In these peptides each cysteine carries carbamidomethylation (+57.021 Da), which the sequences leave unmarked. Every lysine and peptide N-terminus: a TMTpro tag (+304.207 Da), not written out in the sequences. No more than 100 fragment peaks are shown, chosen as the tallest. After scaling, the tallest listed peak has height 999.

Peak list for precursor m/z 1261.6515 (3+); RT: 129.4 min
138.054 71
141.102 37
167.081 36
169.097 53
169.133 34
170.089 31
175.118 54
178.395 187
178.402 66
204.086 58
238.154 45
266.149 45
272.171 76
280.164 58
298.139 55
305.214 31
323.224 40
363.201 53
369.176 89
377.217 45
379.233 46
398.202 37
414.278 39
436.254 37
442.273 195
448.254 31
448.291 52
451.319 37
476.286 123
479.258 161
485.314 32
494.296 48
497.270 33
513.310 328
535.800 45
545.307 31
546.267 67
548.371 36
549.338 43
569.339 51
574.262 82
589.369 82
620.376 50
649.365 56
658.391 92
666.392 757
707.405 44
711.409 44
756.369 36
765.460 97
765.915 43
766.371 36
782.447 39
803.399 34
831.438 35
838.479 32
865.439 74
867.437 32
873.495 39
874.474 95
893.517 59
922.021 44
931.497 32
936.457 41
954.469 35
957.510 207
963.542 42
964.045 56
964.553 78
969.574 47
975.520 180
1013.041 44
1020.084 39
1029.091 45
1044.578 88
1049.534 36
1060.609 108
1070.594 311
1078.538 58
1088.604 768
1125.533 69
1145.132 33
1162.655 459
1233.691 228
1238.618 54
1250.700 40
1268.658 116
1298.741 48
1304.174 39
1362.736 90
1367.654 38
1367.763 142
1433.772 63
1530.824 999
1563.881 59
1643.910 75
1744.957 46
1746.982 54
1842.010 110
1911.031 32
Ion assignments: y15+ (1530.824); b7+ (1088.604); y6+ (666.392); y11+ (1162.655); b2+ (513.310); b7-H2O+ (1070.594); y12+ (1233.691); b6-H2O+ (957.510); b1+ (442.273); b6+ (975.520); b6-H2O++ (479.258); b10-H3PO4+ (1367.763); y18+ (1842.010); a7+ (1060.609); y7+ (765.460); b5+ (874.474); y13+ (1362.736); int PAEA (369.176); int PLS[+79.9663]PV (574.262); y9+ (964.553); y2+ (272.171); y16+ (1643.910); y14+ (1433.772); y8+ (893.517); b12-H3PO4+ (1563.881); y6-NH3+ (649.365); int PAE (298.139); y1+ (175.118); int AP (169.097); y5+ (569.339); b9+ (1298.741); y17+ (1744.957); b7-H2O++ (535.800); b4+ (711.409); y15++ (765.915); a1+ (414.278); b12-H3PO4++ (782.447); int PTAQ (398.202); int AP-CO (141.102); b12++ (831.438); int PTAQV (497.270); y19-H3PO4+ (1911.031); a2+ (485.314); whole tag (305.214)
Rank 1: HAPTYTIPLS[+79.9663]PVLS[+79.9663]PTLPAEAPTAQVPPSLPR
Confidence: 0.98
Next best: n/a
Modified residues: phosphorylation on S10 and phosphorylation on S14 | Elemental formula: C161[13C]7H271N39[15N]2O53P2 | Mass error: -2.5 ppm | Explained intensity: 69% | Backbone bonds with an ion: 23 of 31 | Source protein: mRNA-decapping enzyme 1A (DCP1A, Q9NPI6) | Taxon: Homo sapiens | Observed mass: 3781.933 Da

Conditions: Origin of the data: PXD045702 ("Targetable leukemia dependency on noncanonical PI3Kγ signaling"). The sample was taken from Homo sapiens. Experimental condition: extract: phosphopeptide enrichment (Fe-NTA). Proteins were subjected to digestion with trypsin. Which instrument and fragmentation? Orbitrap Fusion Lumos and HCD.